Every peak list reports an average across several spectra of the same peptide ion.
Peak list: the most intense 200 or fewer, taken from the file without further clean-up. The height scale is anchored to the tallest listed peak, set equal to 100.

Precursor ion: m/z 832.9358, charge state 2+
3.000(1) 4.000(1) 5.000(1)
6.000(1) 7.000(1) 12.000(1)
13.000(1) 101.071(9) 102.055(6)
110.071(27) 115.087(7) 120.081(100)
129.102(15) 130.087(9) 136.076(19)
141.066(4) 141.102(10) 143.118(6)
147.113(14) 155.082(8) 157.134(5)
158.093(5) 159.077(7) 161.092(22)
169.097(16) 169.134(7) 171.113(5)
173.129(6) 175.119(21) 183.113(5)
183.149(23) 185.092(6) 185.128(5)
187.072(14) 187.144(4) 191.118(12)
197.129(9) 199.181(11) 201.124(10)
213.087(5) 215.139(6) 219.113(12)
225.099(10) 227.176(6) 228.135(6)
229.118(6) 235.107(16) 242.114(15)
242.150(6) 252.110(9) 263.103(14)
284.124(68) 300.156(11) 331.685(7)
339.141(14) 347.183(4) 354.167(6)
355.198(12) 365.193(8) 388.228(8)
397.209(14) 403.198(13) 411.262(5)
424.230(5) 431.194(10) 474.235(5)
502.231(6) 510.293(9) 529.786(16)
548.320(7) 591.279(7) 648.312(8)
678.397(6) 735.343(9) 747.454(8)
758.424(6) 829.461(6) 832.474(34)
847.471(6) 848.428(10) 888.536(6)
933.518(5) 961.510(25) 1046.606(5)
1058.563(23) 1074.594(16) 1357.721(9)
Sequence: ADLPLLSHNLPADFAA 99%
Modifications: none | Elemental formula: C76H117N19O23 | Calculated monoisotopic mass: 1663.8570 Da | Share of listed intensity explained: 42% | Protein: Threonine synthase (thrC, P00934) | Location: 404-419
Labelled peaks: 110.071 H immonium, 120.081 F immonium, 159.077 a2+, 161.092 y2+, 187.072 b2+, 284.124 PAD internal, 300.156 b3+, 339.141 SHN internal, 365.193 HNL internal, 397.209 b4+, 411.262 PLLS internal, 431.194 PADF internal, 502.231 PADFA internal, 510.293 b5+, 548.320 PLLSH internal, 591.279 y6+, 829.461 b8-H2O+, 847.471 b8+, 933.518 a9+, 961.510 b9+, 1046.606 a10+, 1074.594 b10+, 1357.721 b13+

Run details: Sample origin: Escherichia coli. Peptide fragmentation: HCD.